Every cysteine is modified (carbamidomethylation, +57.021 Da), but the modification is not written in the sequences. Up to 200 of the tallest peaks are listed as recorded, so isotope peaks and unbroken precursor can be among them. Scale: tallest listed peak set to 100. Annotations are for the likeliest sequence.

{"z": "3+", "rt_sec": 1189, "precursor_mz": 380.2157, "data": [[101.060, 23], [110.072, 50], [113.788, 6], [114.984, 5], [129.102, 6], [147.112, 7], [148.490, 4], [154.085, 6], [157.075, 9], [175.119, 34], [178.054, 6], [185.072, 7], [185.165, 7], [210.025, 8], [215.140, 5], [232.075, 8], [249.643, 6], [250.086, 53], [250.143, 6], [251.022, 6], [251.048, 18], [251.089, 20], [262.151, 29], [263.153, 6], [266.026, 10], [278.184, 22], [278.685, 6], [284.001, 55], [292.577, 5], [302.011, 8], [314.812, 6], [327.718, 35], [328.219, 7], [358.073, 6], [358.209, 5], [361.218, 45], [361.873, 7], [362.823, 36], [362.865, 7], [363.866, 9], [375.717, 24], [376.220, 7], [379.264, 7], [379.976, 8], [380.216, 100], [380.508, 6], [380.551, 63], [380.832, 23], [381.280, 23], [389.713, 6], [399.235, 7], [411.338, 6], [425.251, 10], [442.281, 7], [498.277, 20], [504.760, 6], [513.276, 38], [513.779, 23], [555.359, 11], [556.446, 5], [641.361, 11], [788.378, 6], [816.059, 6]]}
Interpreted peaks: immonium H = 110.072 | y(1) = 175.119 | a(2) = 215.140 | y(4) 2+ = 249.643 | y(2) = 262.151 | y(2) isotope = 263.153 | y(3) = 361.218 | precursor 3+ = 380.216 | precursor 3+ isotope = 380.551 | b(6) 2+ = 389.713 | b(3) = 399.235 | y(4) = 498.277 | y(8)-NH3 2+ = 504.760 | y(8) 2+ = 513.276 | y(8) 2+ isotope = 513.779 | b(5) = 641.361
What it could be:
1) LERLEHVSR [0.99]
PTMs: none
Chemical formula: C48H83N17O15
Calculated monoisotopic mass: 1137.6255 Da
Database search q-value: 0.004
Neutral mass: 1137.625 Da
Stretches of unproven order: E2-R3, L4-E5

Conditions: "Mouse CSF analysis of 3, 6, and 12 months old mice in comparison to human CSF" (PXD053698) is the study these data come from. The study covers Homo sapiens and Mus musculus. Sample conditions: material: cerebrospinal fluid. The digestion used trypsin. Tandem mass spectra were obtained on Q Exactive by means of HCD fragmentation.